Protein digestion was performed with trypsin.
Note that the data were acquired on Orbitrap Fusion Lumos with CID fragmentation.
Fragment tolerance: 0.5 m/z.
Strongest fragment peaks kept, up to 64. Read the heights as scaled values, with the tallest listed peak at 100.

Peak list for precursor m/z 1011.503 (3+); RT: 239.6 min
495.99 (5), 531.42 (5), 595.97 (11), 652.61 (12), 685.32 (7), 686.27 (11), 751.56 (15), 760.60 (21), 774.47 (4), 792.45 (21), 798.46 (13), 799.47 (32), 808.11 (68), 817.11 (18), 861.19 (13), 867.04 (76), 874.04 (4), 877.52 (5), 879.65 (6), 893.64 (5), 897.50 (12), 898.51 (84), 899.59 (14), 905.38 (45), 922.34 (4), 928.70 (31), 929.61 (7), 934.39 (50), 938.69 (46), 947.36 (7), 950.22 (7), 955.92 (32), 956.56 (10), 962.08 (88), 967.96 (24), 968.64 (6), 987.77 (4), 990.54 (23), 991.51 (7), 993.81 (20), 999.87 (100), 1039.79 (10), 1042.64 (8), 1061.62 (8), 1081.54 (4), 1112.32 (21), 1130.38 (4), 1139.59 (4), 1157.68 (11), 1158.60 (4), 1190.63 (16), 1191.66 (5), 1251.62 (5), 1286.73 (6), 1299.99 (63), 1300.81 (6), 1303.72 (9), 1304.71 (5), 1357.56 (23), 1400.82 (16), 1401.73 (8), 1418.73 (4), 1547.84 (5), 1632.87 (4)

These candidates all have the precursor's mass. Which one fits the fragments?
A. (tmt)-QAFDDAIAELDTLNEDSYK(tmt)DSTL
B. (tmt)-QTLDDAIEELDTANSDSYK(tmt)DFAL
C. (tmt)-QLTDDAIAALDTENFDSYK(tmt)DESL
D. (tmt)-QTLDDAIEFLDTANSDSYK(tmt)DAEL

The answer is A. b and y ions with a match: 17 for A, 1 for B, 0 for C and 2 for D.

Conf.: 99%
Peak annotations: 595.97 is b9++ | 652.61 is b10++ | 751.56 is b12-H2O++ | 760.60 is b12++ | 774.47 is y5-H2O | 792.45 is y5 | 808.11 is y12++ | 817.11 is b13++ | 874.04 is b14++ | 877.52 is b6 | 938.69 is b15++ | 990.54 is b7 | 991.51 is b7 M+1 | 1039.79 is b17++ | 1042.64 is y7 | 1061.62 is b8 | 1112.32 is b18-H2O++ | 1139.59 is y8-H2O | 1157.68 is y8 | 1158.60 is y8 M+1 | 1190.63 is b9 | 1191.66 is b9 M+1 | 1299.99 is b19++ | 1303.72 is b10 | 1304.71 is b10 M+1 | 1357.56 is b20++ | 1400.82 is b21++ or y10 | 1418.73 is b11 | 1632.87 is b13